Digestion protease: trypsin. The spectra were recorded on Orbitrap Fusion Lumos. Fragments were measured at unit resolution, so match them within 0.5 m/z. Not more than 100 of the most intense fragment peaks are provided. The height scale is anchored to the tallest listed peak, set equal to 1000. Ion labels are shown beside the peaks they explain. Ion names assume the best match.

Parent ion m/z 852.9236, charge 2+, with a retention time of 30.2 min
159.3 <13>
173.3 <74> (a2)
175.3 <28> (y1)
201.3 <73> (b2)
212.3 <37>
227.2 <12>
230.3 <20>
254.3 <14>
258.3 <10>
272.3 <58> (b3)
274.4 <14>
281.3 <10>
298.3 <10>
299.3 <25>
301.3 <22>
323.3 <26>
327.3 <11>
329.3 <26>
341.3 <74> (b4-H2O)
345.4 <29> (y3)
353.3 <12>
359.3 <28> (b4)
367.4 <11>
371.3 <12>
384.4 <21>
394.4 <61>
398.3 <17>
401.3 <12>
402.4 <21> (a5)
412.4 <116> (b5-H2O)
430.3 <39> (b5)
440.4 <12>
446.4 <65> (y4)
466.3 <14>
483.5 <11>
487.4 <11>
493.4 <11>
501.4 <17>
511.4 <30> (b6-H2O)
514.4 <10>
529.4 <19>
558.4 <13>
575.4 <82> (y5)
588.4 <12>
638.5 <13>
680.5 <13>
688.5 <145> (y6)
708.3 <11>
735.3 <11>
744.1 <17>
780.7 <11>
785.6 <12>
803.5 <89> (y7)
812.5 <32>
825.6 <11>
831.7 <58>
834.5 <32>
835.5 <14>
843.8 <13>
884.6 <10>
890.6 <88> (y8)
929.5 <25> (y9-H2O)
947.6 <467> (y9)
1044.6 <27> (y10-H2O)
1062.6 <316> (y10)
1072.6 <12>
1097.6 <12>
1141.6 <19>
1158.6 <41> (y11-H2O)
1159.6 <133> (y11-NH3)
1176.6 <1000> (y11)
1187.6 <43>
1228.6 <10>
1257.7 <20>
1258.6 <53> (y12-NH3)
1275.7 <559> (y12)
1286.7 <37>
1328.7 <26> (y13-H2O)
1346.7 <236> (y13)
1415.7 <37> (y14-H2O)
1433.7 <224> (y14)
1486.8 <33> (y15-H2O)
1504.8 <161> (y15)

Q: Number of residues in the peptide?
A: 17 residues in total.

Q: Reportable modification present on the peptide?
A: Modifications to report: none.

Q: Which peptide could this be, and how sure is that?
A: SIASAVNDGSDIETAVR
Reliability: 99%
Other contenders: -

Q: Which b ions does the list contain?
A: b2, b3, b4 and b5.

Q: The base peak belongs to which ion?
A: Assignment for m/z 1176.6: y11, i.e. the last 11 residues (NDGSDIETAVR), charge 1+.